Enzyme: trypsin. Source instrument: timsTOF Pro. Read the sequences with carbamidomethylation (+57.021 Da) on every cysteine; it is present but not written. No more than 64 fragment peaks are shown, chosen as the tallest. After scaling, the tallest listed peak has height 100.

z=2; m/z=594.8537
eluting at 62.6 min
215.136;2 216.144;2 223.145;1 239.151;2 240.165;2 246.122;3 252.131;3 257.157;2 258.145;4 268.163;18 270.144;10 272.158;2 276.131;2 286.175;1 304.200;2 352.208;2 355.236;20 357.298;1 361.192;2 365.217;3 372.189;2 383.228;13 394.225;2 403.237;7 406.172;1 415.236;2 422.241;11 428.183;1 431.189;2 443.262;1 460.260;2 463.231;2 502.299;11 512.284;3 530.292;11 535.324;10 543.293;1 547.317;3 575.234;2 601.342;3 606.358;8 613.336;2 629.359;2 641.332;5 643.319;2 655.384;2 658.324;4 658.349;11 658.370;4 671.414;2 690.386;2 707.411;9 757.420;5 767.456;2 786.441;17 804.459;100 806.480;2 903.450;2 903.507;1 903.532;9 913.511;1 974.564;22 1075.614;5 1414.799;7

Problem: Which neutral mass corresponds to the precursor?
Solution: Mass (neutral) 1187.693 Da, computed as (m/z − 1.00728) × 2.

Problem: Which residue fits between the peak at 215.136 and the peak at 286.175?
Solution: Delta = 71.039; match: alanine (A) (residue mass 71.037).

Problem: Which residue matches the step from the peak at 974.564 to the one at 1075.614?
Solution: The residue mass of threonine (T) is 101.048, which matches the gap of 101.050.

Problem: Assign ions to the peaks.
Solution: 422.241: y3 +FQK | 535.324: y4 +L | 606.358: y5 +A | 707.411: y6 +T | 804.459: y7 +P | 903.532: y8 +V | 974.564: y9 +A | 1075.614: y10 +T | 215.136: b2 +LT | 286.175: b3 +A | 767.456: b8 | 258.145: y2-NH3 | 690.386: y6-NH3 | 786.441: y7-H2O | 394.225: y7-NH3^2 | 443.262: y8-H2O^2 | 268.163: b3-H2O | 252.131: internal PTA-H2O | 270.144: internal PTA | 272.158: internal TAV | 276.131: internal FQ | 383.228: internal PTAL | 530.292: internal PTALF | 658.349: internal PTALFQ

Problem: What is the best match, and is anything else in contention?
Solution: LTAVPTALFQK
Chance of being right: 99%

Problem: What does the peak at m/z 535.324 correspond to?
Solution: mz=535.324; ion=y4; description=the last 4 residues (LFQK), charge 1+

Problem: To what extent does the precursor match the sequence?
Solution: Calculation gives m/z 594.8530, hence an error of +1.2 ppm.

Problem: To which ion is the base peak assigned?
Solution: The ion observed at m/z 804.459 is y7. It represents the last 7 residues (PTALFQK), charge 1+.